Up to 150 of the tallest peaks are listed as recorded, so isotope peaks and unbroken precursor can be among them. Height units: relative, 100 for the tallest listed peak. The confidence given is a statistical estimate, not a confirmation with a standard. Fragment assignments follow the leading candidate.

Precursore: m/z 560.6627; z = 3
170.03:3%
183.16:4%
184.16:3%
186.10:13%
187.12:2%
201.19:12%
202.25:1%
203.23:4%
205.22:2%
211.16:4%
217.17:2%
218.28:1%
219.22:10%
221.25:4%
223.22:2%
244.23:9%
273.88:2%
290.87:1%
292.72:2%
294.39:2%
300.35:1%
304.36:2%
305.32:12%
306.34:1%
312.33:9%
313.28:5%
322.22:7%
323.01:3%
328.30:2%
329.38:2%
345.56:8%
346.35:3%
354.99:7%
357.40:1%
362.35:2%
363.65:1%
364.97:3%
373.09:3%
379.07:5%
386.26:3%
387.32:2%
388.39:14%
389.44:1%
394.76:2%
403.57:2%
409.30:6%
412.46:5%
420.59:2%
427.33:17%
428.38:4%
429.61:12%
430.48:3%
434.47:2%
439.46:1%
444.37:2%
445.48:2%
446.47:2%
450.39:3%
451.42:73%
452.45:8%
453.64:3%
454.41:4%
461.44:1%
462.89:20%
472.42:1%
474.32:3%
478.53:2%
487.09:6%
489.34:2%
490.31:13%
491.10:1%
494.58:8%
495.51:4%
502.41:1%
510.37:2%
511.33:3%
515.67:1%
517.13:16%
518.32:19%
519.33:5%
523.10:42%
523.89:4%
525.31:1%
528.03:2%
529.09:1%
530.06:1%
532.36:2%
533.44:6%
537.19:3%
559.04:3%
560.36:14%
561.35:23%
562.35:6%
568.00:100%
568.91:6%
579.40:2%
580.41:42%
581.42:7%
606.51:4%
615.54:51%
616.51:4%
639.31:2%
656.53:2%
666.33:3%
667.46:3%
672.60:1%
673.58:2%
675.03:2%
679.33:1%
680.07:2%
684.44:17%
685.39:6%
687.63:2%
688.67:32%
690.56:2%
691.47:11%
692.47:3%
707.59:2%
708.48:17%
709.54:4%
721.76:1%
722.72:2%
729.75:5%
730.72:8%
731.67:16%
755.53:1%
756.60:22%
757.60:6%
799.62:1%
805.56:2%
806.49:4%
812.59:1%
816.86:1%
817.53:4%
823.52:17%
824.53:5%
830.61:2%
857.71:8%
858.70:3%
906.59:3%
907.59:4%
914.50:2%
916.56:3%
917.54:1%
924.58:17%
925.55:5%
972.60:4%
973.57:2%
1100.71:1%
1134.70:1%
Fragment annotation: y1 = 451.42 | y2 = 580.41 | y3 = 708.48 | y4 = 823.52 | y5 = 924.58 | y5++ = 462.89 | y7++ = 568.00 | y8+++ = 523.10 | b4 = 756.60 | b5++ = 429.61 | b6 = 972.60 | y3-NH3 = 691.47 | b8++ or a3 = 615.54 | y1 13C = 452.45 | y2 13C = 581.42 | y3-NH3 13C = 692.47 | y3 13C = 709.54 | b4 13C = 757.60 | y4 13C = 824.53 | y5 13C = 925.55 | b6 13C = 973.57
Candidate: (ac)-AK(itraq8)PLTDQEK(itraq8) [near certain, 99%]
Modifications: acetylation on the N-terminus, an iTRAQ 8-plex tag on K2 and an iTRAQ 8-plex tag on K9 | Molecular formula: C60[13C]14H126N18[15N]2O23 | Explained intensity: 45% | Stretches of unproven order: P3-L4

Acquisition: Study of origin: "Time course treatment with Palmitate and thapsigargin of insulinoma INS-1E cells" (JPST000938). Species sampled: Rattus rattus. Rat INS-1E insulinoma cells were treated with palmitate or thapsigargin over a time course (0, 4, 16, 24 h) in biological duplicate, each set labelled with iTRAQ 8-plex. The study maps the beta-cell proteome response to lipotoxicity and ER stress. Conditions of this sample: material: INS-1E insulinoma cells; strain: INS-1E. The proteins underwent trypsin digestion. The measurements used LTQ Orbitrap Velos as the mass spectrometer and CID for fragmentation. The fragment scans are low resolution (about ±0.5 m/z).